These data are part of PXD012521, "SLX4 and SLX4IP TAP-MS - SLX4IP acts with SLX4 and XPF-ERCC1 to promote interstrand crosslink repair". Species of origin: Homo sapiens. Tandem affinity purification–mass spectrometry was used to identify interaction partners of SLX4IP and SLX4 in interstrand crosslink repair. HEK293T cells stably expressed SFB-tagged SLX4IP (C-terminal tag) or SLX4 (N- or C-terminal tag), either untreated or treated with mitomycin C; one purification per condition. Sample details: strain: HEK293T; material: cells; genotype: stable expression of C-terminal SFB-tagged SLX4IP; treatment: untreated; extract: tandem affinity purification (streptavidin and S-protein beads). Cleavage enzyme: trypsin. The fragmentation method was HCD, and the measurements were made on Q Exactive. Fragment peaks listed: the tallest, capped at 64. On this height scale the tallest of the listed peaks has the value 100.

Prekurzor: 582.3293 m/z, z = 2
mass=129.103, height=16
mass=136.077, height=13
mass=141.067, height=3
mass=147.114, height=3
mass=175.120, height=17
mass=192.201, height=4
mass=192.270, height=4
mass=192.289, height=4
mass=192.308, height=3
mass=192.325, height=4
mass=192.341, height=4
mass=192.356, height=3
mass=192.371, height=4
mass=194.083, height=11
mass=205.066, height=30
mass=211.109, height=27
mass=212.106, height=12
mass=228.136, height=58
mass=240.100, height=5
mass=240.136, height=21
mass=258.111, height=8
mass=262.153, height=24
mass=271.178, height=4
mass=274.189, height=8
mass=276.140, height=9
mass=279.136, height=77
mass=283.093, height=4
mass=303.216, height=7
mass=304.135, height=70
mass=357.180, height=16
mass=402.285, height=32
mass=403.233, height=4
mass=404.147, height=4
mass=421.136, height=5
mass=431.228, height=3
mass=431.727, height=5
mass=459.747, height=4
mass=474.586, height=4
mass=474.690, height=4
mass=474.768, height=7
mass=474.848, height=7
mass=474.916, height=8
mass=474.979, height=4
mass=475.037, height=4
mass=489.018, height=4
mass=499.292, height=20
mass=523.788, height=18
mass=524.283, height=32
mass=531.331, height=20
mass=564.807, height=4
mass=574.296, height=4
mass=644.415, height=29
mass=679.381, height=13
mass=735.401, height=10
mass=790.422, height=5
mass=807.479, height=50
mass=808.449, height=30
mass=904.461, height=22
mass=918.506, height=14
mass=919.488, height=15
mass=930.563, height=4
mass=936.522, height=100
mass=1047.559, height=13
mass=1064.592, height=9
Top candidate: VQEYLEVRK
Certainty: secure
Elemental formula: C52H86N14O16
Calculated mass: 1162.6346 Da
Matched intensity: 49%
Bond coverage: 8 of 8
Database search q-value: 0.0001
Peak assignments: 129.103 y1-H2O, 136.077 imm(Y), 147.114 y1, 211.109 b2-NH3, 228.136 b2, 240.100 int(QE-H2O), 258.111 int(QE), 303.216 y2, 357.180 b3, 402.285 y3, 523.788 y8-H2O²⁺, 524.283 y8-NH3²⁺, 531.331 y4, 644.415 y5, 807.479 y6, 918.506 y7-H2O, 919.488 y7-NH3, 936.522 y7, 1047.559 y8-NH3, 1064.592 y8